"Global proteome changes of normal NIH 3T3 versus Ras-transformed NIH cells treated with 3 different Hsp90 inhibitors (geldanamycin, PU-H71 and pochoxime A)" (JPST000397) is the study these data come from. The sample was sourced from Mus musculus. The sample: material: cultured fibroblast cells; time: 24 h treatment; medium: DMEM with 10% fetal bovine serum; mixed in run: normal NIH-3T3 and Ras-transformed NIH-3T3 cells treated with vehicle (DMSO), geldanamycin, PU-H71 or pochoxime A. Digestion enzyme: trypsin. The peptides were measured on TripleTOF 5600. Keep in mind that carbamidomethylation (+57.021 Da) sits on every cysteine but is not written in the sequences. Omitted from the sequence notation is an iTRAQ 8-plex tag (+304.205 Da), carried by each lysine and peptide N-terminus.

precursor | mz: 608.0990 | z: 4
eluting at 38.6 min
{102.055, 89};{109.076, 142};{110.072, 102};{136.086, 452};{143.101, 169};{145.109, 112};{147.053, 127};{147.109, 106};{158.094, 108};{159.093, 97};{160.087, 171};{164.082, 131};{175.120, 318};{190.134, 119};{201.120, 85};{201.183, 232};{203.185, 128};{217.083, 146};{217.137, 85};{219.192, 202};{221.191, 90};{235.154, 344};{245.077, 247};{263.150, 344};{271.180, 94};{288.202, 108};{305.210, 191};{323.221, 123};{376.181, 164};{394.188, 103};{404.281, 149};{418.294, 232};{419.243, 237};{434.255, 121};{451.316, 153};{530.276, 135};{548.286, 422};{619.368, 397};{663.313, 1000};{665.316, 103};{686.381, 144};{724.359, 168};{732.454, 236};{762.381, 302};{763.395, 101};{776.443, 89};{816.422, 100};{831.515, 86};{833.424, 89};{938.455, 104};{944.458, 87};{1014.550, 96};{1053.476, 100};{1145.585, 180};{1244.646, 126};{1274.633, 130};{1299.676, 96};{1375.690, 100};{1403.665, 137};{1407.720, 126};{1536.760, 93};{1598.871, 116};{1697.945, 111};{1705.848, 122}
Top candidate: ISNIVIKDDVASEVYR
Certainty: 99%
Close rivals: none
Modifications: only the fixed ones | Calculated monoisotopic mass: 2428.3787 Da | Explained intensity: 25% | Bonds covered: 8 of 15
Ions assigned: y1 at 175.120, y6 at 724.359, y8 at 938.455, y9 at 1053.476, y11 at 1598.871, y12 at 1697.945, b1 at 418.294, b3 at 619.368, b4 at 732.454, b5 at 831.515, y1-NH3 at 158.094, y4-H2O at 548.286, int(IKDD) at 776.443, Imm-E at 102.055, cleaved tag at 305.210